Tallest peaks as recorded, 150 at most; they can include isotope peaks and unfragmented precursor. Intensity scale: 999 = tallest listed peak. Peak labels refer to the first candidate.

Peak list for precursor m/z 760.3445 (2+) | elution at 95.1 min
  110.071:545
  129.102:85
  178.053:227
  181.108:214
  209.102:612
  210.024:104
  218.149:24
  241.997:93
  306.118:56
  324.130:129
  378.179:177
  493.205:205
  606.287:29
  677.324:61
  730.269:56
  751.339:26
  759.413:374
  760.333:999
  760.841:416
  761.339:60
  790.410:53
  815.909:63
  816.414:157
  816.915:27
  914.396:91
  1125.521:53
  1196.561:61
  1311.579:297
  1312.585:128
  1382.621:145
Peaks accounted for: [(110.07, "immonium H"), (129.10, "y1-H2O"), (181.11, "a2"), (209.10, "b2"), (218.15, "y2"), (306.12, "b3-H2O"), (324.13, "b3"), (378.18, "y3"), (493.21, "y4"), (606.29, "y5"), (677.32, "y6"), (730.27, "b7"), (751.34, "p-H2O++"), (790.41, "y7"), (914.40, "b9"), (1125.52, "y10"), (1196.56, "y11"), (1311.58, "y12"), (1312.59, "y12 isotope"), (1382.62, "y13")]
Peptide: HADAGYDIAIDC(cam)AK (prob. 0.99)
Modified residues: carbamidomethylation on C12 | Molecular formula: C64H98N18O23S | Mass error: -1.9 ppm | Explained intensity: 55% | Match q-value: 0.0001 | Precursor neutral mass: 1518.674 Da

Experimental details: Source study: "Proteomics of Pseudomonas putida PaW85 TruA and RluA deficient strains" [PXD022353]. The sample comes from Pseudomonas putida KT2440. Experimental condition: strain: PaW85 (KT2440 isogenic); material: whole cells; genotype: truA deletion; medium: M9 glucose + casamino acids; time: mid-log phase. Digestion enzyme: trypsin. Run on LTQ Orbitrap XL.